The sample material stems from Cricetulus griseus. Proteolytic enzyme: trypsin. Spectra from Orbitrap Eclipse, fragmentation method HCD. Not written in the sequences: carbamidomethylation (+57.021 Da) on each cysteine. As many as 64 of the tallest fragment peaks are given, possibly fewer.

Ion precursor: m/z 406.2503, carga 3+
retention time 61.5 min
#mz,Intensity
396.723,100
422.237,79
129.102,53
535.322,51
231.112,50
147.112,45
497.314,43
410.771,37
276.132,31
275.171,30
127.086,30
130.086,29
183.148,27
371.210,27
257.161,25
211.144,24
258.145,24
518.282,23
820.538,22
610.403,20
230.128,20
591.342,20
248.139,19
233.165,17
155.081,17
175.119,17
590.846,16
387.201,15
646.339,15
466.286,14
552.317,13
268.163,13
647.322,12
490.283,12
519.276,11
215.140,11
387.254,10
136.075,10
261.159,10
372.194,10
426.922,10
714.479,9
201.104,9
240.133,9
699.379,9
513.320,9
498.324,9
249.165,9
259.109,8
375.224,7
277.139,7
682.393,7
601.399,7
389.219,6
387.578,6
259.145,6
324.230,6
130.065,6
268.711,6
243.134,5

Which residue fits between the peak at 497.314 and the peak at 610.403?
The difference is 113.089, which corresponds to leucine or isoleucine (L/I), residue mass 113.084.

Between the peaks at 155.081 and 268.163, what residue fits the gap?
Subtraction gives 113.082, which matches the residue mass of leucine or isoleucine (L/I) (113.084).

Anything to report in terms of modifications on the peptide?
Modifications to report: none.

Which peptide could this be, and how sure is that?
GPLEPILPKPR
Confidence: almost certain, 99%
Alternative assignments: none found

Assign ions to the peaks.
497.31,y4
410.77,y7++
127.09,a2
820.54,y7
610.40,y5
155.08,b2
175.12,y1
466.29,y8-H2O++
268.16,b3
249.17,y4++

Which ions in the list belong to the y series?
y1, y4, y5 and y7.

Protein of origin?
RanBP-type and C3HC4-type zinc finger-containing protein 1 (Rbck1, A0A8C2LYT3), residues 166 to 176 (not unique: other genes encoding it, 1).

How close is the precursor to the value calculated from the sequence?
Computed m/z 406.2519, giving -4.0 ppm error.

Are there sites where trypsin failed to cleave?
No missed sites.